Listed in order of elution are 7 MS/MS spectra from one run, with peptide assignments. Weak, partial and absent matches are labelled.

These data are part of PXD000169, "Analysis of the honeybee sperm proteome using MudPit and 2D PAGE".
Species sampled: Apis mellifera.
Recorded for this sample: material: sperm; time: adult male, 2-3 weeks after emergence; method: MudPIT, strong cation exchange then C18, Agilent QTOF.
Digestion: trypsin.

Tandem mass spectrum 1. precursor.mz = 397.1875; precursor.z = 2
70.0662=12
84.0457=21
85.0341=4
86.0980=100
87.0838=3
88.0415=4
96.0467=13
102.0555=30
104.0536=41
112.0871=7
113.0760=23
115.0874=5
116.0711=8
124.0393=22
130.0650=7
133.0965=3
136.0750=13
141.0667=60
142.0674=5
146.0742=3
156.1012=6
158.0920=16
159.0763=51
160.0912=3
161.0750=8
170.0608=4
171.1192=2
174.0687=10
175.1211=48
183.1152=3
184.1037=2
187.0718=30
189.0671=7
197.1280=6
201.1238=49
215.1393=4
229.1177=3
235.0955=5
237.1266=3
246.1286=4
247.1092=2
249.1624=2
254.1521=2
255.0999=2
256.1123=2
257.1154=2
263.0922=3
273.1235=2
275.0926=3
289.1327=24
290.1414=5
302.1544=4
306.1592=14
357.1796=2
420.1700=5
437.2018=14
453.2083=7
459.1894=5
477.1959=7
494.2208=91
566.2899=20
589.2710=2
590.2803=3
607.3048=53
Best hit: GELGMMR
ID confidence: firm
Modified residues: none; Measured neutral mass: 792.360 Da; Residues the ladder does not order: G1-E2
What each peak is: 84.0457 -> imm E-H2O; 86.0980 -> imm L/I; 102.0555 -> imm E; 104.0536 -> imm M; 112.0871 -> imm R-NH3; 158.0920 -> y1-NH3; 159.0763 -> a2; 161.0750 -> GM-CO internal; 175.1211 -> y1; 187.0718 -> b2; 189.0671 -> GM internal; 235.0955 -> MM-CO internal; 263.0922 -> MM internal; 289.1327 -> y2-NH3; 290.1414 -> y2-NH3 isotope; 302.1544 -> LGM internal; 306.1592 -> y2; 357.1796 -> b4; 420.1700 -> y3-NH3; 437.2018 -> y3; 477.1959 -> y4-NH3; 494.2208 -> y4; 590.2803 -> y5-NH3; 607.3048 -> y5

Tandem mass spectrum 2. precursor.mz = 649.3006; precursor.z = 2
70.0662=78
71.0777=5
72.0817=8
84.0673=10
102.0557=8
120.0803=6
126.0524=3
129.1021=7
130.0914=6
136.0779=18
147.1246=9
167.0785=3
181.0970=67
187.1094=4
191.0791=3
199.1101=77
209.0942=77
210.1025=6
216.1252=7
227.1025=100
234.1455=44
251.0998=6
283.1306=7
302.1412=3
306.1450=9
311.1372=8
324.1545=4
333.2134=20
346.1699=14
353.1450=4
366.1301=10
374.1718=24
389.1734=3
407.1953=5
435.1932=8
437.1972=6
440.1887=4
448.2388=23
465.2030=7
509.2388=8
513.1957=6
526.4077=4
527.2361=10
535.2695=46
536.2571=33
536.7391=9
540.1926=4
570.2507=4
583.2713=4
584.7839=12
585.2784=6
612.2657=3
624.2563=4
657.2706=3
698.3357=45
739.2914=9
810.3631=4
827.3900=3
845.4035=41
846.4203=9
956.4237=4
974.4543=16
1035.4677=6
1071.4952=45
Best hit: EPPEFYSDVSK
ID confidence: firm
Modified residues: none; Measured neutral mass: 1296.587 Da; Residues the ladder does not order: S10-K11
What each peak is: 70.0662 -> imm P; 72.0817 -> imm V; 102.0557 -> a1; 120.0803 -> imm F; 129.1021 -> y1-H2O; 136.0779 -> imm Y; 187.1094 -> VS internal; 199.1101 -> a2; 209.0942 -> b2-H2O; 227.1025 -> b2; 234.1455 -> y2; 251.0998 -> YS internal; 306.1450 -> b3-H2O; 311.1372 -> FY internal; 324.1545 -> b3; 333.2134 -> y3; 366.1301 -> YSD internal; 374.1718 -> PEF internal; 435.1932 -> b4-H2O; 440.1887 -> EFY internal; 448.2388 -> y4; 465.2030 -> YSDV internal; 513.1957 -> FYSD internal; 535.2695 -> y5; 536.2571 -> y9^2; 584.7839 -> y10^2; 585.2784 -> y10^2 isotope; 698.3357 -> y6; 739.2914 -> PEFYSD internal; 827.3900 -> y7-H2O; 845.4035 -> y7; 846.4203 -> y7 isotope; 956.4237 -> y8-H2O; 974.4543 -> y8; 1071.4952 -> y9

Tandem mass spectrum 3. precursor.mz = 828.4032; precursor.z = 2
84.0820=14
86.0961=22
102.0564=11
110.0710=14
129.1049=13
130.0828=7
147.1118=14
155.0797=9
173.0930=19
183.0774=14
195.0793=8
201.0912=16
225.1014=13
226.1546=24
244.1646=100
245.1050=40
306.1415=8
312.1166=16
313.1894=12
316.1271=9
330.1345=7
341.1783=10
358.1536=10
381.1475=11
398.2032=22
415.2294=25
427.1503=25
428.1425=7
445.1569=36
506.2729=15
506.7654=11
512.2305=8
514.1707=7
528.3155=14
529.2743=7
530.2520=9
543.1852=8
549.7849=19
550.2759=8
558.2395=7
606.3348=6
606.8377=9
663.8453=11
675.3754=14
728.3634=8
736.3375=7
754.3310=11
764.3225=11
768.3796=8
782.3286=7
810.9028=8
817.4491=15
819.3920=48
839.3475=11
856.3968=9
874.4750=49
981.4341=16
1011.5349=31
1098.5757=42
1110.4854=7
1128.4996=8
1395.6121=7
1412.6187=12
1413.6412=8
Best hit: EAEDISHGAAFLGNPK
ID confidence: firm
Modified residues: none; Measured neutral mass: 1654.792 Da; Residues the ladder does not order: E1-A2, G13-N14
What each peak is: 84.0820 -> imm K-NH3; 86.0961 -> imm L/I; 102.0564 -> a1; 110.0710 -> imm H; 129.1049 -> y1-H2O; 130.0828 -> y1-NH3; 147.1118 -> y1; 173.0930 -> a2; 183.0774 -> b2-H2O; 201.0912 -> b2; 225.1014 -> SH internal; 226.1546 -> y2-H2O; 244.1646 -> y2; 312.1166 -> b3-H2O; 330.1345 -> b3; 341.1783 -> y3-NH3; 398.2032 -> y4-NH3; 415.2294 -> y4; 427.1503 -> b4-H2O; 445.1569 -> b4; 506.2729 -> y10^2; 528.3155 -> y5; 530.2520 -> a5; 549.7849 -> y11^2; 558.2395 -> b5; 606.3348 -> y12^2; 606.8377 -> y12^2 isotope; 663.8453 -> y13^2; 675.3754 -> y6; 728.3634 -> y14^2; 754.3310 -> a7; 764.3225 -> b7-H2O; 782.3286 -> b7; 817.4491 -> y8; 819.3920 -> prec-H2O^2; 839.3475 -> b8; 874.4750 -> y9; 981.4341 -> b10; 1011.5349 -> y10; 1098.5757 -> y11; 1110.4854 -> b11-H2O; 1128.4996 -> b11; 1395.6121 -> b14-NH3; 1412.6187 -> b14; 1413.6412 -> b14 isotope

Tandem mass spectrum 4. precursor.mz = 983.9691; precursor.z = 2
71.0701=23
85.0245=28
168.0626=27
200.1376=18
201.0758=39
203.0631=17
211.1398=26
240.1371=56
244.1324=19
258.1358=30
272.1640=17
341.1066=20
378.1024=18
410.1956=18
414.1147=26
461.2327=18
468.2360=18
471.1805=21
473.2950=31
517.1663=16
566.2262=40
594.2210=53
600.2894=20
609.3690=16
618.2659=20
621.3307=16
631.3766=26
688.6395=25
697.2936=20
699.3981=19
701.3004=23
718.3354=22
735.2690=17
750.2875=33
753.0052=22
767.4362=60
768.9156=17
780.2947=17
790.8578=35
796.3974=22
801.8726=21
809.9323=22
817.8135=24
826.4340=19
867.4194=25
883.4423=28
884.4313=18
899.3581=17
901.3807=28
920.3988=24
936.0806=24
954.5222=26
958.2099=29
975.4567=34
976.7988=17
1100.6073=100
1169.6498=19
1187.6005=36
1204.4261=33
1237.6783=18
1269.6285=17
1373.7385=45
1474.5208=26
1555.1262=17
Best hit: SDNNYWSPHVHELLQK
ID confidence: fair
Measured neutral mass: 1965.924 Da
What each peak is: 203.0631 -> b2; 258.1358 -> y2-NH3; 414.1147 -> b4-NH3; 566.2262 -> a5; 594.2210 -> b5; 600.2894 -> PHVHE internal; 767.4362 -> y6; 768.9156 -> y12^2; 780.2947 -> b6; 975.4567 -> prec-NH3^2; 1100.6073 -> y9; 1169.6498 -> y10-H2O; 1373.7385 -> y11

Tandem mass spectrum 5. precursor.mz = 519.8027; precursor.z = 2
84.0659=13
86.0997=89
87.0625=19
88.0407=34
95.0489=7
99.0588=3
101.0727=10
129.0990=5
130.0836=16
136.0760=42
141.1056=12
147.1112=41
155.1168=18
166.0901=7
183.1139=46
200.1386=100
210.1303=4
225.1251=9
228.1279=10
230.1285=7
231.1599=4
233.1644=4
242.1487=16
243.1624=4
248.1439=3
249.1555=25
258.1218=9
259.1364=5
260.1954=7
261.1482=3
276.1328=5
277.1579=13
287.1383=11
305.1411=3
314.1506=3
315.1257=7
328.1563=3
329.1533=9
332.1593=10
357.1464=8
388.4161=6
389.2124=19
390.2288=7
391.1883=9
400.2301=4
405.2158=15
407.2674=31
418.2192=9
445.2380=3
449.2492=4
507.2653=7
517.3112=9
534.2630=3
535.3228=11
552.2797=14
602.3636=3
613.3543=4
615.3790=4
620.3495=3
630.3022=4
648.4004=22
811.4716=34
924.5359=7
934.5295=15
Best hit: NLYLQFIK
ID confidence: firm
Modified residues: none; Measured neutral mass: 1037.591 Da; Residues the ladder does not order: none
What each peak is: 101.0727 -> imm Q; 129.0990 -> y1-H2O; 130.0836 -> y1-NH3; 136.0760 -> imm Y; 147.1112 -> y1; 200.1386 -> a2; 210.1303 -> b2-H2O; 228.1279 -> b2; 243.1624 -> y2-NH3; 260.1954 -> y2; 389.2124 -> LQF internal; 390.2288 -> y3-NH3; 391.1883 -> b3; 407.2674 -> y3; 517.3112 -> y4-H2O; 535.3228 -> y4; 552.2797 -> YLQF internal; 648.4004 -> y5; 811.4716 -> y6; 924.5359 -> y7

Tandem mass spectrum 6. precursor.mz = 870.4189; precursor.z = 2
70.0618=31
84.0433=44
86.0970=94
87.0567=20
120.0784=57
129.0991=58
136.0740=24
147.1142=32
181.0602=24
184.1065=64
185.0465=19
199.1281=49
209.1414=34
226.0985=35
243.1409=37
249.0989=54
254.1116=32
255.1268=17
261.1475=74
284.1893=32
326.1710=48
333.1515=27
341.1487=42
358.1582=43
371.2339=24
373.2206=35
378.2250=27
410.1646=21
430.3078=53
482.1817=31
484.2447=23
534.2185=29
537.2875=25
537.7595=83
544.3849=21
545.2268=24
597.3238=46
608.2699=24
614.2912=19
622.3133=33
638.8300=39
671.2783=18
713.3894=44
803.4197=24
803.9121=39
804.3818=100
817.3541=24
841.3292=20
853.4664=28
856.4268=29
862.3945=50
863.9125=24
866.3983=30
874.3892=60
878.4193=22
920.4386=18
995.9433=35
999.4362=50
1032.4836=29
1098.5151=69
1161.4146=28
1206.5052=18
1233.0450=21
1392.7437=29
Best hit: DKNGNLVDDFVFDGGK
ID confidence: good
Modified residues: none; Measured neutral mass: 1738.823 Da; Residues the ladder does not order: D1-N3, G4-L6, D9-F10, V11-D13
What each peak is: 86.0970 -> imm L/I; 87.0567 -> imm N; 120.0784 -> imm F; 129.0991 -> y1-H2O; 147.1142 -> y1; 243.1409 -> y3-H2O; 261.1475 -> y3; 341.1487 -> b3-NH3; 358.1582 -> b3; 622.3133 -> y6; 803.9121 -> y15-H2O^2; 804.3818 -> y15-NH3^2; 856.4268 -> b8; 866.3983 -> y8-H2O; 999.4362 -> y9; 1098.5151 -> y10

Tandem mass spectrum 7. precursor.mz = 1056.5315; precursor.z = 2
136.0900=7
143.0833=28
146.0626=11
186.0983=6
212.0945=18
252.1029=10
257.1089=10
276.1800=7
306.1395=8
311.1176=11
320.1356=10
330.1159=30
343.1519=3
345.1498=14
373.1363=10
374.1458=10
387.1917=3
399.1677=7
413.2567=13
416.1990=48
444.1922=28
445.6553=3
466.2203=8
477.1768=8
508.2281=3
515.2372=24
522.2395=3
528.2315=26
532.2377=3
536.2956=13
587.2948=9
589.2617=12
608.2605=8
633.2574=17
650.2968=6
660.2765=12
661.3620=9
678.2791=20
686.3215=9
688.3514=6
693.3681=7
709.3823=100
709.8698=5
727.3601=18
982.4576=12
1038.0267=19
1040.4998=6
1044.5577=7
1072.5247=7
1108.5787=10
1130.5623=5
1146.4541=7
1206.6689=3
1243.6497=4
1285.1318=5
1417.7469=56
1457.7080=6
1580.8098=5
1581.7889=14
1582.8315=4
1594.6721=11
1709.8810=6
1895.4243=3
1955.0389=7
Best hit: AANFGAYPPDLTYMILAQR
ID confidence: tentative
Measured neutral mass: 2111.048 Da
What each peak is: 143.0833 -> b2; 444.1922 -> b5-NH3; 515.2372 -> b6-NH3; 532.2377 -> b6; 678.2791 -> b7-NH3; 709.3823 -> y12^2; 1108.5787 -> y9; 1417.7469 -> y12; 1580.8098 -> y13